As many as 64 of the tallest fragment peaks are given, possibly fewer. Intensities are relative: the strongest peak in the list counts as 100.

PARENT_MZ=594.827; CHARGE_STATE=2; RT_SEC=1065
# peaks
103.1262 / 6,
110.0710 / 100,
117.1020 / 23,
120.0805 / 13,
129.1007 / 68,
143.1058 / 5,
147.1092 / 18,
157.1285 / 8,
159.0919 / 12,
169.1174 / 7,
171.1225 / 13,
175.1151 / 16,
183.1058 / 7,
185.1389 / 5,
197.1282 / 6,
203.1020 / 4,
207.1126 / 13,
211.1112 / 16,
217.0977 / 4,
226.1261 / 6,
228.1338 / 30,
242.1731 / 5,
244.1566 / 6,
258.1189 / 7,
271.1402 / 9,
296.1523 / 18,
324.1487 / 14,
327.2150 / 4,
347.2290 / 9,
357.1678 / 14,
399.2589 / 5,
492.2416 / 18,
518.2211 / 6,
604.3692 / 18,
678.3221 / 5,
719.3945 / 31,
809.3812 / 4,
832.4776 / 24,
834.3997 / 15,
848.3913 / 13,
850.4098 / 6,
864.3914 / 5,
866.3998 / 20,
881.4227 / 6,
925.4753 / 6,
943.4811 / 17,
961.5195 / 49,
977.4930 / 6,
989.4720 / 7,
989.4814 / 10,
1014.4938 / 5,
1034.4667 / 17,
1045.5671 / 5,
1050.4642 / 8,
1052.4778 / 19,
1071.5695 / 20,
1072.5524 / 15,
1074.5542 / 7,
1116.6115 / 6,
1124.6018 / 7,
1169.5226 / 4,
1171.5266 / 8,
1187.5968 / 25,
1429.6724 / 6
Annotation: 347.2290 -> y3 +TVK | 604.3692 -> y6 +GSL | 719.3945 -> y7 +D | 832.4776 -> y8 +I | 961.5195 -> y9 +E | 228.1338 -> b2 +VQ | 943.4811 -> b9 | 129.1007 -> y1-H2O | 1071.5695 -> y10-H2O | 1072.5524 -> y10-NH3
First choice: VQEIDGSLTVK
P(correct): 99%
Modifications: none; Theoretical neutral mass: 1187.6398 Da; Bond coverage: 6 of 10; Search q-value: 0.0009; Precursor neutral mass: 1187.639 Da

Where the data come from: Digestion: trypsin.